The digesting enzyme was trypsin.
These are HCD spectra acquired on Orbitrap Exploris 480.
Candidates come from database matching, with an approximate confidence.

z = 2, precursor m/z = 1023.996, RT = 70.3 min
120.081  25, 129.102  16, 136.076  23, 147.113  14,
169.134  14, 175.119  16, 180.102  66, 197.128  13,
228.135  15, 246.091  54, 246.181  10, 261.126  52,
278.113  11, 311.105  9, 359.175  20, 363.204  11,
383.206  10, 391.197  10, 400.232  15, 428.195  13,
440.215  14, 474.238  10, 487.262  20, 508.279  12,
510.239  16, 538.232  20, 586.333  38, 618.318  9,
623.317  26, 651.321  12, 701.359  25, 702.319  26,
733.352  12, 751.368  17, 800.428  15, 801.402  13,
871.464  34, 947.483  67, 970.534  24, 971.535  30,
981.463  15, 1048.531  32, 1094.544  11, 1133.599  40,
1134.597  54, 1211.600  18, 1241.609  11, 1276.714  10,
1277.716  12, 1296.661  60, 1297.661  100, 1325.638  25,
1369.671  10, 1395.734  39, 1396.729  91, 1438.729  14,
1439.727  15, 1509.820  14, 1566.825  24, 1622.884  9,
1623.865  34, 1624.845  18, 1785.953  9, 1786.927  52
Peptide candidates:
- MNLSYLNYTPVQDFDVK - secure
Modifications: none
Monoisotopic mass: 2045.9768 Da
Intensity explained: 28%
Bonds covered: 12 of 16
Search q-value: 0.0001
Observed mass: 2045.977 Da
Residues the ladder does not order: M1-N2, P10-V11, Q12-D13, F14-D15
Peak assignments: 120.081 (imm F) | 129.102 (y1-H2O) | 136.076 (imm Y) | 147.113 (y1) | 246.091 (b2) | 246.181 (y2) | 359.175 (b3) | 391.197 (int(YLN)) | 428.195 (b4-H2O) | 440.215 (int(PVQD)) | 474.238 (y8++) | 508.279 (y4) | 733.352 (y6-H2O) | 751.368 (y6) | 801.402 (y13++) | 947.483 (y8) | 981.463 (b8-H2O) | 1048.531 (y9) | 1211.600 (y10) | 1325.638 (y11) | 1438.729 (y12) | 1439.727 (y12 isotope)
Looks chimeric with: IM(+15.99)YGGIVYYVAVDVSPQR/2 at m/z 1023.52, with 175.119 (y1) | 261.126 (b2) | 400.232 (y3) | 487.262 (y4) | 538.232 (b5) | 586.333 (y5) | 651.321 (b6) | 701.359 (y6) | 800.428 (y7) | 871.464 (y8) | 970.534 (y9) | 1133.599 (y10) | 1296.661 (y11) | 1395.734 (y12)